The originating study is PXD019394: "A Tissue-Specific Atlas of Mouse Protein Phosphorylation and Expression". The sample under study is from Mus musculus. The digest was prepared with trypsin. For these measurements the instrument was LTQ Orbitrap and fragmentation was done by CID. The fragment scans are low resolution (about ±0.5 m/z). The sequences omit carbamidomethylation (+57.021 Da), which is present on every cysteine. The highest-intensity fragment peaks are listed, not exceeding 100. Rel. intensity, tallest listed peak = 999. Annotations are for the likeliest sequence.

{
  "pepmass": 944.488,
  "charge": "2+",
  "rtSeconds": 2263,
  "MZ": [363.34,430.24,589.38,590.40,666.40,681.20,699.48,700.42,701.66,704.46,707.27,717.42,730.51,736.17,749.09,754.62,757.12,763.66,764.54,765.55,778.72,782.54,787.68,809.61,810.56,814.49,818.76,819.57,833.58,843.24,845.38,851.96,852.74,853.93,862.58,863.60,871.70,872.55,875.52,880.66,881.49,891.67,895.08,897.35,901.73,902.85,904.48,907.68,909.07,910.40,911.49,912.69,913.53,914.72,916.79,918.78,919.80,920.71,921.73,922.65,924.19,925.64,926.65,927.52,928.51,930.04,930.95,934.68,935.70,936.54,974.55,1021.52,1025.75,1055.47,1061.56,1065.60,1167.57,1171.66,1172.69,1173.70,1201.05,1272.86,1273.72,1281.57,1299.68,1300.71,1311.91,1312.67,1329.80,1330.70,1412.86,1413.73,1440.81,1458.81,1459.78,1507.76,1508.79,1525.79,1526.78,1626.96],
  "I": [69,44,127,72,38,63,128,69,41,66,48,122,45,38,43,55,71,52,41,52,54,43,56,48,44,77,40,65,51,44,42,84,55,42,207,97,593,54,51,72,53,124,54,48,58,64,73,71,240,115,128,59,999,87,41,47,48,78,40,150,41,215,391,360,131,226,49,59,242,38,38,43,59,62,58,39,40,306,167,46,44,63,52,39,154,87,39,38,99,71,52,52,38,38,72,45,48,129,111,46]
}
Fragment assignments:
871.70,b16++
1171.66,y10+
935.70,precursor-H2O++
1172.69,y10+ isotope
1299.68,b12+
1525.79,b14+
699.48,b7-H2O+
589.38,y5+
717.42,b7+
910.40,b9-NH3+
1526.78,b14+ isotope
1329.80,y12+
1300.71,b12+ isotope
851.96,y15++
814.49,b8+
1330.70,y12+ isotope
363.34,y3+
704.46,y6+
1272.86,y11+
1273.72,y11+ isotope
1412.86,b13+
1413.73,b13+ isotope
833.58,y7+
1508.79,b14-NH3+
1626.96,b15+
1507.76,b14-H2O+
430.24,b4+
1167.57,b11-NH3+
1281.57,b12-H2O+
1458.81,y13+
1440.81,y13-H2O+
Peptide matches:
#1 GKEDEGTPIKEDIITDK (prob. 90%)
Elemental formula: C80H134N20O32 | Calculated mass: 1886.9473 Da | Species: Mus musculus | Measured neutral mass: 1886.961 Da | Order taken from the database: G1-K2, E3-D4, I9-K10